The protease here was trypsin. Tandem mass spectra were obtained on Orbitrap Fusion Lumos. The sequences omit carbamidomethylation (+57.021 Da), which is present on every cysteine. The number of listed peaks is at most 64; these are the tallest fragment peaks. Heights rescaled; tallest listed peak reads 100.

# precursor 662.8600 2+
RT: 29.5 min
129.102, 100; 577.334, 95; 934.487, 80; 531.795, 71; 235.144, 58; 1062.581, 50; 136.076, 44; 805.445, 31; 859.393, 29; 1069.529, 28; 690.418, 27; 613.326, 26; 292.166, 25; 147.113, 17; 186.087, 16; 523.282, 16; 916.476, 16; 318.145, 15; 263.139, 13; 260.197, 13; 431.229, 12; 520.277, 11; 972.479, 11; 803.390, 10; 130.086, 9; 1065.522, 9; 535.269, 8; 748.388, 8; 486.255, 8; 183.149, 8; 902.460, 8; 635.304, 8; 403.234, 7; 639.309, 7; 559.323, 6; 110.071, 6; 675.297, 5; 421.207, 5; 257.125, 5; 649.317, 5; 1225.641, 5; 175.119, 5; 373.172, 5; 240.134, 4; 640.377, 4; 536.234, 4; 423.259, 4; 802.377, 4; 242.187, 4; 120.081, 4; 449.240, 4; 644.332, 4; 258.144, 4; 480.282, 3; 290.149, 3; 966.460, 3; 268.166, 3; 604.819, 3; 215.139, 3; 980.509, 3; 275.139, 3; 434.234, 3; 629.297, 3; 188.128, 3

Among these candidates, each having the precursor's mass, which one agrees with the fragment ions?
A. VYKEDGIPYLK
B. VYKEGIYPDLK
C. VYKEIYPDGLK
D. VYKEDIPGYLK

The answer is D. The matched b and y ions number 16 for A, 12 for B, 12 for C and 18 for D.

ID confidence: secure, 99%
Peak labels: y1 (147.113), y2 (260.197), y3 (423.259), y4 (480.282), y5 (577.334), y6 (690.418), y7 (805.445), y8 (934.487), y9 (1062.581), y9 2+ (531.795), y10 (1225.641), y10 2+ (613.326), b2 (263.139), b4 (520.277), b5 (635.304), b6 (748.388), b8 (902.460), b9 (1065.522), y1-H2O (129.102), y1-NH3 (130.086), y2-H2O (242.187), y8-H2O (916.476), y9-NH3 2+ (523.282), y10-NH3 2+ (604.819), a2 (235.144), KE-H2O internal (240.134), KE internal (258.144), IPG internal (268.166), YK internal (292.166), PGY internal (318.145), KED internal (373.172), YKE internal (421.207), IPGY internal (431.229), KEDI internal (486.255), YKED internal (536.234), imm. Y (136.076)